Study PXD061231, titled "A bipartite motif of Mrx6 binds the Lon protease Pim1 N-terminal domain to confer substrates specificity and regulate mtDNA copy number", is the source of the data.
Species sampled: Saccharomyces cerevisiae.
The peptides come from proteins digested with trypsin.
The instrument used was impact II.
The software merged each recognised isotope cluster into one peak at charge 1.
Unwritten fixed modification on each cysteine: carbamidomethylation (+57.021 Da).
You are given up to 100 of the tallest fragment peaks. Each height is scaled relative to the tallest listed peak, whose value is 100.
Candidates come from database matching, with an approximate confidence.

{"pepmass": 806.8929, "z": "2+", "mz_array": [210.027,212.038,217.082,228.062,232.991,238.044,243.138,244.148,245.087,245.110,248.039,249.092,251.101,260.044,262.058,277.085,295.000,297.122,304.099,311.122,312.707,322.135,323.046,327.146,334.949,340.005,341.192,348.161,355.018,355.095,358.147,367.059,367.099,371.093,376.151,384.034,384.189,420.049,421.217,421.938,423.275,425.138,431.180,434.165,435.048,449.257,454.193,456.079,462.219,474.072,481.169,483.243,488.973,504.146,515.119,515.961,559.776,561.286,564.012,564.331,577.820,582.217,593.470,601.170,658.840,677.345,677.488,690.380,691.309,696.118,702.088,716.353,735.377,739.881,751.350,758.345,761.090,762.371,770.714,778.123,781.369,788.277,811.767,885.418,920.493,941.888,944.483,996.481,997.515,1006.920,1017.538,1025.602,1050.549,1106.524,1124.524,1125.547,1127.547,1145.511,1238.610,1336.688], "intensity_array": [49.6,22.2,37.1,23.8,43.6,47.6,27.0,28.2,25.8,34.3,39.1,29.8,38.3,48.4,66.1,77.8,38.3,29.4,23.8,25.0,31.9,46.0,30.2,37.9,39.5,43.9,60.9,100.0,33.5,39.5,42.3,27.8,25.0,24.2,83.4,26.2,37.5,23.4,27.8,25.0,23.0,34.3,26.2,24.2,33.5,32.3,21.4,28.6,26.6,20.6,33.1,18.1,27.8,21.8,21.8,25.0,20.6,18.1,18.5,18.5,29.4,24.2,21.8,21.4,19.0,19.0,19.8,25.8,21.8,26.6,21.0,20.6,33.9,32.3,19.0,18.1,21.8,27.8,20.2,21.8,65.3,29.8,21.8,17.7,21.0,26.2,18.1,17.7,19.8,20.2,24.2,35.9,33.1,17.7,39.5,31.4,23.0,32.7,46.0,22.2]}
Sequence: M(+15.99)EVIELTGYVAEDK, 90%
PTMs: oxidation on M1
Calculated mass: 1611.7702 Da
Explained intensity: 17%
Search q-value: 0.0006
Protein match: Lon protease homolog, mitochondrial (PIM1, P36775)
Taxon: Saccharomyces cerevisiae
Observed mass: 1611.771 Da
Order taken from the database: M1-E2, I4-T7, G8-Y9, A11-K14
Identified fragments: [(245.110, "y2-NH3"), (249.092, "a2"), (277.085, "b2"), (348.161, "a3"), (358.147, "b3-H2O"), (376.151, "b3"), (462.219, "y4"), (561.286, "y5"), (781.369, "y7"), (1106.524, "y10-H2O"), (1336.688, "y12")]